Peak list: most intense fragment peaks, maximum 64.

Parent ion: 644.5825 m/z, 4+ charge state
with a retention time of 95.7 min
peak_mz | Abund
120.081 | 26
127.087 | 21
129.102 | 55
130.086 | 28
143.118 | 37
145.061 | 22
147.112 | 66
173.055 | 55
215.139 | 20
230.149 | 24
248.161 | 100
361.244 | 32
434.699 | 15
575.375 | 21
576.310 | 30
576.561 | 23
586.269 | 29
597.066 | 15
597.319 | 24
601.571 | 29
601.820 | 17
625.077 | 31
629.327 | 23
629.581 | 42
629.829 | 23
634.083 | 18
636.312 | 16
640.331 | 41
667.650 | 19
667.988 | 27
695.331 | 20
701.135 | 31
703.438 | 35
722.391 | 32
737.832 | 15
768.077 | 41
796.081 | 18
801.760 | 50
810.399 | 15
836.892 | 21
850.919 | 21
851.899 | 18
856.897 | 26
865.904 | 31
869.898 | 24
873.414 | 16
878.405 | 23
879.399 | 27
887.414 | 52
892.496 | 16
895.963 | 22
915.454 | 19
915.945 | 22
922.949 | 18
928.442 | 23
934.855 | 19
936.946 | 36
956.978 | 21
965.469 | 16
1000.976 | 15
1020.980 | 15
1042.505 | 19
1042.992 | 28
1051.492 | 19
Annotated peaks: [(147.11, "y1 +K"), (248.16, "y2 +T"), (361.24, "y3 +L"), (575.38, "y5 +TL"), (703.44, "y6 +Q"), (722.39, "y19+++"), (768.08, "y20+++ +H"), (576.31, "y20++++"), (801.76, "y21+++ +T"), (601.57, "y21++++"), (173.06, "b1 +[Carbamyl]-E"), (434.70, "b7++"), (836.89, "b14++"), (887.41, "b15++ +T"), (936.95, "b16++ +V"), (1000.98, "b17++ +Q"), (667.65, "b17+++"), (1051.49, "b18++ +T"), (810.40, "b21+++ +LLT"), (129.10, "y1-H2O"), (130.09, "y1-NH3"), (230.15, "y2-H2O"), (878.41, "b15-H2O++"), (928.44, "b16-NH3++"), (1042.51, "b18-H2O++"), (1042.99, "b18-NH3++"), (145.06, "a1"), (640.33, "prec-NH3++++"), (215.14, "internal TL"), (120.08, "imm(F)"), (576.56, "y20++++ M+1"), (601.82, "y21++++ M+1"), (667.99, "b17+++ M+1")]
Ranking:
1. [Carbamyl]-ETHVRSDEFGRDLSTVQTLLTK | 60%

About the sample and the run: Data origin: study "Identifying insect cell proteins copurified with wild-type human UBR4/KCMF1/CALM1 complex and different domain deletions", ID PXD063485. Taxon: Trichoplusia ni. Cleavage enzyme: trypsin. The fragmentation method was HCD, and the measurements were made on Orbitrap Exploris 480.